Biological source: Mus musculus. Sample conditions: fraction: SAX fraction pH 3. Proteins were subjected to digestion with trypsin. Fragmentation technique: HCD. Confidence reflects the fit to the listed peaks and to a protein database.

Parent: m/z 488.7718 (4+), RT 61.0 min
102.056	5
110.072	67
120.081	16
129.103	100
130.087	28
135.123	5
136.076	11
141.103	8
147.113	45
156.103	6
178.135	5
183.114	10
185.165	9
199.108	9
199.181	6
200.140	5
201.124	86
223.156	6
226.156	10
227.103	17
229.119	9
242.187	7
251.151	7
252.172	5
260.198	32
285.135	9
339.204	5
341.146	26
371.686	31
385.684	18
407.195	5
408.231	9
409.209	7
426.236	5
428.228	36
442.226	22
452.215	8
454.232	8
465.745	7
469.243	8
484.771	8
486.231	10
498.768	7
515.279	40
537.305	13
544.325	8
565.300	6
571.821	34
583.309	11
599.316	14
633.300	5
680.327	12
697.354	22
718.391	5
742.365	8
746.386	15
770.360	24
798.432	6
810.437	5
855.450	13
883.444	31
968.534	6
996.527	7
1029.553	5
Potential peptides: {"DLKPENILVDRDFHIK": "99%"}
Monoisotopic mass: 1951.0527 Da; Matched intensity: 65%; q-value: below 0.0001; From protein: Receptor-interacting serine/threonine-protein kinase 1 (Ripk1, Q60855); Species: Mus musculus; Residues whose order the peaks leave open: D1-L2, P4-E5, R11-D12, F13-H14
Peak identities: 129.103: y(1)-H2O; 201.124: a(2); 110.072: imm. H; 147.113: y(1); 515.279: y(8)^2; 571.821: y(9)^2; 260.198: y(2); 130.087: y(1)-NH3; 341.146: PEN internal; 697.354: b(6); 227.103: PE internal; 120.081: imm. F; 680.327: b(6)-NH3; 583.309: b(5); 226.156: KP internal; 486.231: VDRD internal; 408.231: y(6)^2; 229.119: b(2); 199.108: PE-CO internal; 285.135: FH internal; 544.325: y(4); 454.232: PENI internal; 469.243: KPEN internal; 242.187: y(2)-H2O; 465.745: y(7)^2; 251.151: HI internal; 565.300: b(5)-H2O; 223.156: HI-CO internal; 798.432: y(13)^2; 810.437: b(7); 102.056: imm. E; 339.204: b(3)-H2O; 1029.553: y(8)